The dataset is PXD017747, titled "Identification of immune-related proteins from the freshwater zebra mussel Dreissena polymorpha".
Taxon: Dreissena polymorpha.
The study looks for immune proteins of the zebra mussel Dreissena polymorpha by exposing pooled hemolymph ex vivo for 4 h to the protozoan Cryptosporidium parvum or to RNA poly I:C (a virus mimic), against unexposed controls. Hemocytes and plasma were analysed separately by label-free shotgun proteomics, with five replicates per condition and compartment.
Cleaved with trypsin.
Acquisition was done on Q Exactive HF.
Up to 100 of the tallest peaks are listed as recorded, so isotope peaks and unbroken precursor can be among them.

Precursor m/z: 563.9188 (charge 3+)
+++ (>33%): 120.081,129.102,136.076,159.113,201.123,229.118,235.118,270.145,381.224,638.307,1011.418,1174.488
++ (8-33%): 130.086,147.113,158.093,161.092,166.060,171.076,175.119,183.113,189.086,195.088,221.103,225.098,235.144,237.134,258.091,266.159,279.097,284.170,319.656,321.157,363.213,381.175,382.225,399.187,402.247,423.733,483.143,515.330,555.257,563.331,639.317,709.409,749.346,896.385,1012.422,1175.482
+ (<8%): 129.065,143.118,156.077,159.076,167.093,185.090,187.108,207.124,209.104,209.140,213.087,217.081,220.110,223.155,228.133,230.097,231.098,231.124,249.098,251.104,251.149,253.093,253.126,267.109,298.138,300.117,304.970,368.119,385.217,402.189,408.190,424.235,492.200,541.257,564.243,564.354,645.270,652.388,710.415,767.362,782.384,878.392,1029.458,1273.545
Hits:
* VETSVYDEEPC[+57.0215]PHK (prob. 99%)
PTMs: carbamidomethylation on C11
Elemental formula: C72H108N18O27S
Monoisotopic mass: 1688.7352 Da
Precursor mass error: -0.4 ppm
Explained intensity: 63%
Bonds covered: 11 of 13
From protein: Uncharacterized protein (DPMN_083226, A0A9D4BI20)
Observed mass: 1688.735 Da
Order not shown by the fragments: V1-E2, T3-S4
Fragment ions:
129.102: y1-H2O
130.086: y1-NH3
136.076: imm(Y)
147.113: y1
159.113: int SV-CO
161.092: int TS-CO
171.076: int TS-H2O
187.108: int SV
189.086: int TS
201.123: a2
207.124: int PH-CO
213.087: int ET-H2O
229.118: b2
230.097: int PC[+57.0215]-CO
231.098: int ET
235.118: int PH
251.104: int YD-CO
258.091: int PC[+57.0215]
266.159: y2-H2O
279.097: int YD
284.170: y2
319.656: y5++
363.213: y3-H2O
381.224: y3
382.225: y3 iso1
399.187: b4-H2O
492.200: int PC[+57.0215]PH
541.257: y4
638.307: y5
749.346: y6-H2O
767.362: y6
878.392: y7-H2O
896.385: y7
1011.418: y8
1012.422: y8 iso1
1174.488: y9
1175.482: y9 iso1
1273.545: y10